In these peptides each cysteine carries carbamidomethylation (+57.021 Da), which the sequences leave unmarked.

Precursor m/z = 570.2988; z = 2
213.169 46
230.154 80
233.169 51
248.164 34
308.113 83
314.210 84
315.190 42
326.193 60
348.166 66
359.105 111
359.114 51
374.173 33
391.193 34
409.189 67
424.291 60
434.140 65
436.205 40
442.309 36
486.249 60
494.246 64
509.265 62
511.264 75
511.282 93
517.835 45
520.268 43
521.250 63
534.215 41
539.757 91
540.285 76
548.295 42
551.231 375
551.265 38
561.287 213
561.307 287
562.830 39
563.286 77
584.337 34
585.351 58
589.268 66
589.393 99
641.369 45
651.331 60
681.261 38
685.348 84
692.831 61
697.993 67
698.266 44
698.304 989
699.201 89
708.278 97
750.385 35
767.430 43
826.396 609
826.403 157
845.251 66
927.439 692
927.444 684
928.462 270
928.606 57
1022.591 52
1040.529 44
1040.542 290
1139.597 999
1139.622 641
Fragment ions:
  314.21 b3
  374.17 y3-NH3
  391.19 y3
  424.29 b4-H2O
  436.21 int. KFC
  442.31 b4
  551.23 y4
  561.29 p-H2O²⁺
  681.26 y5-NH3
  698.30 y5
  826.40 y6
  927.44 y7
  1040.53 y8
  1139.60 p
Possible identities:
- VITKFCSER, 0.99
Modified residues: only the fixed ones; Precursor mass error: +2.3 ppm; Matched intensity: 46%; Neutral mass: 1138.583 Da; Residues whose order the peaks leave open: S7-R9

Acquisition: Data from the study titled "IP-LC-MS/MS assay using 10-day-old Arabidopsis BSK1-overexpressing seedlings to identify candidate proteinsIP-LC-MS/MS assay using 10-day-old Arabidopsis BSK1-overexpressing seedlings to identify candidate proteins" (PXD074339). Taxonomy: Arabidopsis thaliana. Experimental condition: material: seedlings; time: 10 days; extract: anti-GFP immunoprecipitation. enzyme=trypsin. Instrument used: timsTOF Pro. Fragmentation used: CID.